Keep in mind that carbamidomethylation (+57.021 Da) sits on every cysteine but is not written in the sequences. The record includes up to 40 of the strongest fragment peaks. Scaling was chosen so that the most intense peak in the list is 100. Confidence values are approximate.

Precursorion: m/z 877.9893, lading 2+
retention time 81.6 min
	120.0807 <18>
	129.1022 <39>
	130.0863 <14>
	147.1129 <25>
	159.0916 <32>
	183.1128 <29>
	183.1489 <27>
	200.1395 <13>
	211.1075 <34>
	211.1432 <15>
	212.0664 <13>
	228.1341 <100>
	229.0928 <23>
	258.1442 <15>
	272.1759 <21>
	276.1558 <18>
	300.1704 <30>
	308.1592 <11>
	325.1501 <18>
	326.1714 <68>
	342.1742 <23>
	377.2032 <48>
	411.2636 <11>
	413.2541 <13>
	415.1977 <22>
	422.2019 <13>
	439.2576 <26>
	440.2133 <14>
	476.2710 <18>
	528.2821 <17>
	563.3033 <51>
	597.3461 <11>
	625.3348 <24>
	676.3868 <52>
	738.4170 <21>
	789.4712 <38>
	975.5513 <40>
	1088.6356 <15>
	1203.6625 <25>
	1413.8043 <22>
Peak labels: 147.1129 y1 +K, 276.1558 y2 +E, 377.2032 y3 +T, 476.2710 y4 +V, 563.3033 y5 +S, 676.3868 y6 +L, 789.4712 y7 +I, 975.5513 y8 +W, 1088.6356 y9 +L, 1203.6625 y10 +D, 1413.8043 y12 +PL, 228.1341 b2 +LN, 342.1742 b3 +N, 129.1022 y1-H2O, 130.0863 y1-NH3, 258.1442 y2-H2O, 211.1075 b2-NH3, 325.1501 b3-NH3, 422.2019 b4-NH3, 200.1395 a2, 183.1489 internal PL-CO, 211.1432 internal PL, 229.0928 internal NN, 272.1759 internal LW-CO, 300.1704 internal LW, 326.1714 internal PLD, 413.2541 internal LWI, 415.1977 internal DLW, 439.2576 internal PLDL, 440.2133 internal NPLD, 528.2821 internal LDLW, 625.3348 internal PLDLW, 738.4170 internal PLDLWI, 159.0916 imm. W
Possible peptides:
1) LNNPLDLWILSVTEK (confident)
Chemical formula: C81H131N19O24; Monoisotopic mass: 1753.9614 Da; Backbone bonds with an ion: 12 of 14; Precursor neutral mass: 1753.964 Da; Stretches of unproven order: L1-N2, P4-L5

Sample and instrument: Species of origin: Treponema denticola ATCC 35405. Conditions of this sample: strain: ATCC 35405. The proteins were cleaved with trypsin. Spectrometer: Q Exactive.